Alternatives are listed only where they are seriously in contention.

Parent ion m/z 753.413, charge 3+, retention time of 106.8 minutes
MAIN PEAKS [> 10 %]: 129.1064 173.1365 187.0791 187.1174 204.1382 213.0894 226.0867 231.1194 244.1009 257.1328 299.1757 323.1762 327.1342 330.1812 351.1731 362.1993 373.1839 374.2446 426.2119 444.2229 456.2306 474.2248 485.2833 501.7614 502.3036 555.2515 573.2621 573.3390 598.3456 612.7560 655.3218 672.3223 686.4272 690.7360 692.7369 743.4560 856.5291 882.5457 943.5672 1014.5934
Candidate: ENTVEVTGTVDVASLGLAQGLGK
Estimated confidence: 99%
Modified residues: none | Neutral mass: 2257.217 Da
Ion assignments: 743.4560 y8; 943.5672 y10; 672.3223 b6; 1014.5934 y11; 374.2446 y4; 573.2621 b5; 426.2119 b4-H2O; 686.4272 y7; 327.1342 b3-H2O; 573.3390 y6; 299.1757 int(QGL); 655.3218 b6-NH3; 204.1382 y2; 244.1009 b2; 856.5291 y9; 502.3036 y5; 444.2229 b4; 555.2515 b5-H2O; 226.0867 b2-H2O; 485.2833 y5-NH3; 129.1064 y1-H2O

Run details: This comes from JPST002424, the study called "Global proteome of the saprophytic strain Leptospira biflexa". Sample details: organism: Leptospira biflexa; strain: serovar Patoc strain Patoc 1 (Paris); fraction: gel section 9. The peptides come from proteins digested with trypsin. The measurements were made on Q Exactive.